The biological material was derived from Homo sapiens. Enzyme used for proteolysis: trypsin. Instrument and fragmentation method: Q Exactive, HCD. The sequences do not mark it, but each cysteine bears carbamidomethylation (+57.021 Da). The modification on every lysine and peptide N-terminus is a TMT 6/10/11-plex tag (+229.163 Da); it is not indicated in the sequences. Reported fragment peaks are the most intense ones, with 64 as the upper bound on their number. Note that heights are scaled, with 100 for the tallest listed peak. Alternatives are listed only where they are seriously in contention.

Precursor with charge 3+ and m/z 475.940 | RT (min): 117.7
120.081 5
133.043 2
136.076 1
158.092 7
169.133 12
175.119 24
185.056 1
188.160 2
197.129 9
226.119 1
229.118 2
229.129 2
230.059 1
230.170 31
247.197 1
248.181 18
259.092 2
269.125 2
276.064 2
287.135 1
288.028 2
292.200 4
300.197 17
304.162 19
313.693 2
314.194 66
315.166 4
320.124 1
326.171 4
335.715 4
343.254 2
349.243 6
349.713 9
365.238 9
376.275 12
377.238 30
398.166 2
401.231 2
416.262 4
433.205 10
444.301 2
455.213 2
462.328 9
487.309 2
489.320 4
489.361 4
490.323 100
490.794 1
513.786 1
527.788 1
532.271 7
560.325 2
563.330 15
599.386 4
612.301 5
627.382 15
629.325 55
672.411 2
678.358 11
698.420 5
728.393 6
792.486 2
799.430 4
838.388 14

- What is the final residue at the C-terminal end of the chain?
  R, arginine.

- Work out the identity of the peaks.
  m/z 175.119: y1+ +R
m/z 304.162: y2+ +E
m/z 433.205: y3+ +E
m/z 532.271: y4+ +V
m/z 629.325: y5+ +P
m/z 315.166: y5++
m/z 728.393: y6+ +V
m/z 799.430: y7+ +A
m/z 377.238: b1+ +F
m/z 490.323: b2+ +I
m/z 627.382: b3+ +H
m/z 314.194: b3++
m/z 698.420: b4+ +A
m/z 349.713: b4++
m/z 158.092: y1-NH3+
m/z 287.135: y2-NH3+
m/z 612.301: y5-NH3+
m/z 349.243: a1+
m/z 462.328: a2+
m/z 599.386: a3+
m/z 169.133: internal VP-CO
m/z 197.129: internal VP
m/z 229.118: internal VE
m/z 259.092: internal EE
m/z 326.171: internal PVE
m/z 455.213: internal PVEE
m/z 120.081: imm F
m/z 230.170: intact tag

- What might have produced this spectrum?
  FIHAVPVEER
Reliability: very high
Also possible: none close

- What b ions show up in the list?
  b1, b2, b3 and b4.